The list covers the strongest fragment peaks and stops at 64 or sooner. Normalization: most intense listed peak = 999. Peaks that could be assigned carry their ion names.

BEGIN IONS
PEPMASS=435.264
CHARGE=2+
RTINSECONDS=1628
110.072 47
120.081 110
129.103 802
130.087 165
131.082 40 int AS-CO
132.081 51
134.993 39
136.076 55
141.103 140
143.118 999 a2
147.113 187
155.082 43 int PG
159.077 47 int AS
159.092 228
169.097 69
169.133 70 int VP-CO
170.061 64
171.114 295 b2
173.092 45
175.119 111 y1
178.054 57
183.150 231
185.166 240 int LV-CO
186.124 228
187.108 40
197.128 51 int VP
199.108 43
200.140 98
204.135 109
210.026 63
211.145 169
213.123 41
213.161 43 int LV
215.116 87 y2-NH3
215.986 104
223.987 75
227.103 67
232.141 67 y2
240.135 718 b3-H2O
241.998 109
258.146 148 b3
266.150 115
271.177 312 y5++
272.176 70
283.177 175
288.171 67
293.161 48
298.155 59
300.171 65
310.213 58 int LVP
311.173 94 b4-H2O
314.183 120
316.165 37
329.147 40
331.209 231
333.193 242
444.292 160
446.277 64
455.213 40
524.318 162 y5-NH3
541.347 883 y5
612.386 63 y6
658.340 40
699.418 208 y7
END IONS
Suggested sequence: VASALVPGR
Confidence: 90%
Other possibilities: none
Theoretical neutral mass: 868.5131 Da
Matched intensity: 49%
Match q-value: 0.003

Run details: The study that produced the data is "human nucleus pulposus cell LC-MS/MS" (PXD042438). The sample was taken from Homo sapiens. Human nucleus pulposus cells were used to immunoprecipitate endogenous TFEB in order to identify TFEB-binding proteins and check TFEB lysine methylation status in the context of intervertebral disc degeneration. The single deposited run is a processed search result of the TFEB co-immunoprecipitate. Conditions of this sample: material: nucleus pulposus cells; extract: co-immunoprecipitate, SDS-PAGE in-gel digest. Peptides were produced with trypsin as the protease. Spectra from Q Exactive, fragmentation method HCD.